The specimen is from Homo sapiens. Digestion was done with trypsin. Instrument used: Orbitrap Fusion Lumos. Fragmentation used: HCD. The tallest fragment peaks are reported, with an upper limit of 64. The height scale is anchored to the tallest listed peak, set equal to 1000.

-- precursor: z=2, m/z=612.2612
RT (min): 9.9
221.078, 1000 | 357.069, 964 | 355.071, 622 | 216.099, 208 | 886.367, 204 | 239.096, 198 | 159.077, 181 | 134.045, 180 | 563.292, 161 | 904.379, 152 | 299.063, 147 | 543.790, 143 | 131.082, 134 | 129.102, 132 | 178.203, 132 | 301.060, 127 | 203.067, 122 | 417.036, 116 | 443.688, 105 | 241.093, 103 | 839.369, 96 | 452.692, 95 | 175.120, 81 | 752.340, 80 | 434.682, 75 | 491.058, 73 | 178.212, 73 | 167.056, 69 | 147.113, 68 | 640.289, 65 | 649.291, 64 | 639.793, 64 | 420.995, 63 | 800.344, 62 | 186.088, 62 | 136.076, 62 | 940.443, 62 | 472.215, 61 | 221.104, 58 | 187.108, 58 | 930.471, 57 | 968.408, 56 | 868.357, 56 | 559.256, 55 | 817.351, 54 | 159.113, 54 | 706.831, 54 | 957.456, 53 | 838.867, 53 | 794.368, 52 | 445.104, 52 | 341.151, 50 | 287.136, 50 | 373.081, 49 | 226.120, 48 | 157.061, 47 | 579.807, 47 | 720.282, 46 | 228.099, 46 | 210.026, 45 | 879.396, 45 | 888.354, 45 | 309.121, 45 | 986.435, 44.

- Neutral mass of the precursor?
  Applying (m/z − 1.00728) × 2 yields 1222.508 Da.

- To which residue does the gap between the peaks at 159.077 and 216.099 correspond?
  The difference is 57.022, which corresponds to glycine (G), residue mass 57.021.

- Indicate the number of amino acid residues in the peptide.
  14 residues in total.

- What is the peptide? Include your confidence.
    SAGAGQGSSNSVSD	99%

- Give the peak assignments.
  a2: 131.082
y1: 134.045
b2: 159.077
internal GAG: 186.088
y2-18: 203.067
b3: 216.099
y2: 221.078
b4: 287.136
b6: 472.215
b10: 817.351
b11-18: 886.367
b11: 904.379

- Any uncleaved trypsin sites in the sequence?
  None present.